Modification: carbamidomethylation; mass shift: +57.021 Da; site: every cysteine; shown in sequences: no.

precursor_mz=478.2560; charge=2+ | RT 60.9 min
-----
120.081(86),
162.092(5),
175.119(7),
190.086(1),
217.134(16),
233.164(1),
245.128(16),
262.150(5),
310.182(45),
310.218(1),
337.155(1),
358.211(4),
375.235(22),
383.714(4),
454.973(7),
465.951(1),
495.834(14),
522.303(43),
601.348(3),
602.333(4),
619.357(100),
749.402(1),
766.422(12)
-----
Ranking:
  (ac)-FFPFISR: near certain
Molecular formula: C49H66N10O10
Calculated monoisotopic mass: 954.4963 Da
Precursor error: +1.2 ppm
Matched intensity: 90%
Source protein: Thyroid peroxidase (TPO, P07202)
Protein positions: 19-25
Measured neutral mass: 954.497 Da
Annotation:
-----
120.081(86) "immonium F",
162.092(5) "a1",
175.119(7) "y1",
190.086(1) "b1",
217.134(16) "?",
233.164(1) "?",
245.128(16) "y2-NH3",
262.150(5) "y2",
310.182(45) "y5++",
310.218(1) "?",
337.155(1) "b2",
358.211(4) "y3-NH3",
375.235(22) "y3",
383.714(4) "y6++",
454.973(7) "?",
465.951(1) "?",
495.834(14) "?",
522.303(43) "y4",
601.348(3) "y5-H2O",
602.333(4) "y5-NH3",
619.357(100) "y5",
749.402(1) "y6-NH3",
766.422(12) "y6"
-----

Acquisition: Sample from Homo sapiens. How were the ions fragmented? By HCD.